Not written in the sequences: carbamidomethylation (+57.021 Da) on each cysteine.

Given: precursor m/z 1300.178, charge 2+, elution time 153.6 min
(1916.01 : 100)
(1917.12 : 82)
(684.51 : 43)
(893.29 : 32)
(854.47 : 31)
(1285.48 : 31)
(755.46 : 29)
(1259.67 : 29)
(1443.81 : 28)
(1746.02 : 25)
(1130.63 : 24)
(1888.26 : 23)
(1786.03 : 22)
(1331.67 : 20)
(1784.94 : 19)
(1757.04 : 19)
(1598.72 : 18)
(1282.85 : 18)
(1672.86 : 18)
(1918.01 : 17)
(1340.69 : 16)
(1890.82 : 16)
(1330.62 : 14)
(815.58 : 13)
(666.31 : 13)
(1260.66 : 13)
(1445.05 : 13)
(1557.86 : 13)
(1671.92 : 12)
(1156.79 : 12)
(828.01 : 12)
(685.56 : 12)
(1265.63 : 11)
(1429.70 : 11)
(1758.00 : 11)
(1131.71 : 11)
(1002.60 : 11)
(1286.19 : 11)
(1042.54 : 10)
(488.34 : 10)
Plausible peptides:
* (+26.02)-SGRDALEVFEEAINNIMPVLEVK (confidence 55%)
* anything else (confidence 45%)
Interpreted peaks: b17 = 1916.01; b17 isotope = 1917.12; y6 = 684.51; b16++ = 893.29; b8 = 854.47; b7 = 755.46; b11 = 1259.67; b13 = 1443.81; y15 = 1746.02; b10 = 1130.63; b16 isotope = 1786.03; b16 = 1784.94; y12 = 1340.69; b12 = 1330.62; y7 = 815.58; b11 isotope = 1260.66; b14 = 1557.86; b15 = 1671.92; y10 = 1156.79; y6 isotope = 685.56; b10 isotope = 1131.71; y9 = 1042.54; y4 = 488.34

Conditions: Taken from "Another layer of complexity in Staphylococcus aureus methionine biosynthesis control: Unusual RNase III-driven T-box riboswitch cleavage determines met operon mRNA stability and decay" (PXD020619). Taxonomy: Staphylococcus aureus subsp. aureus str. Newman. Peptides were produced with trypsin as the protease. Ions fragmented via CID. MS2 resolution: low (0.5 m/z tolerance).